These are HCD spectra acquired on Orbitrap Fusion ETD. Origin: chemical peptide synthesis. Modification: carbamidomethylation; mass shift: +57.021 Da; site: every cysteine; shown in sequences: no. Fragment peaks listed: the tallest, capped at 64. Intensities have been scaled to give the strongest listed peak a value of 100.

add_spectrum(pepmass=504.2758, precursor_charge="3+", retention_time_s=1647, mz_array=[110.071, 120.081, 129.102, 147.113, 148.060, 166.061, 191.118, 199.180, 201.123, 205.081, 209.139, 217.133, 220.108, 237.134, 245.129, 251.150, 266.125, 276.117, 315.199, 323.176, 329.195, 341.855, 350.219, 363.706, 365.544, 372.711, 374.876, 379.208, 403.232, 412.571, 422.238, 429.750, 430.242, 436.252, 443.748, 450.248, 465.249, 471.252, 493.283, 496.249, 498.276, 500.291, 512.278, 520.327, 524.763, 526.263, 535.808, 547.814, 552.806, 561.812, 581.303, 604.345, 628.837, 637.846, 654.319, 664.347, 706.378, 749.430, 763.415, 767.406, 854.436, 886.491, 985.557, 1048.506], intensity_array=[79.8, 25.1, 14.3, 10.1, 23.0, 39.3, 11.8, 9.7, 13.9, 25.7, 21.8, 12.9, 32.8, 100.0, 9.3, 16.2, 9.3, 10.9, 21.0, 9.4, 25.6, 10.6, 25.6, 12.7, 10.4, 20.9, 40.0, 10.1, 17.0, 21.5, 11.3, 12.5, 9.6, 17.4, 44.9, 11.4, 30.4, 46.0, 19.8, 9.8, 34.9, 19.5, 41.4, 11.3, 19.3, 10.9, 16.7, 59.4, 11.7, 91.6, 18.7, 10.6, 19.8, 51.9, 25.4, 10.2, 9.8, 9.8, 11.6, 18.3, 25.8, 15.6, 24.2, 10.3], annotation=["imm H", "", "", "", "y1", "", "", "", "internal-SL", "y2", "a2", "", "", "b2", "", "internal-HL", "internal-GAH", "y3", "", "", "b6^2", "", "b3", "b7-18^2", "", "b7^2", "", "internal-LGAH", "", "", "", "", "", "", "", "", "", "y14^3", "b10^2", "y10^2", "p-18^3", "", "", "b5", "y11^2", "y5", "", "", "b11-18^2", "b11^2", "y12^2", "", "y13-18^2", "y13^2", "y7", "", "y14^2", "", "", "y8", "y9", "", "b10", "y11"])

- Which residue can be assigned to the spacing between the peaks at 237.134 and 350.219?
  The interval measures 113.085 and matches leucine or isoleucine (L/I), residue mass 113.084.

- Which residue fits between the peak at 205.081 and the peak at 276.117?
  A difference of 71.036 is observed; it matches alanine (A), residue mass 71.037.

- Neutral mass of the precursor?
  In daltons, 1509.806, from (m/z − 1.00728) × 3.

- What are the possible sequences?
  VHLIGHSLGAHLAGE 0.99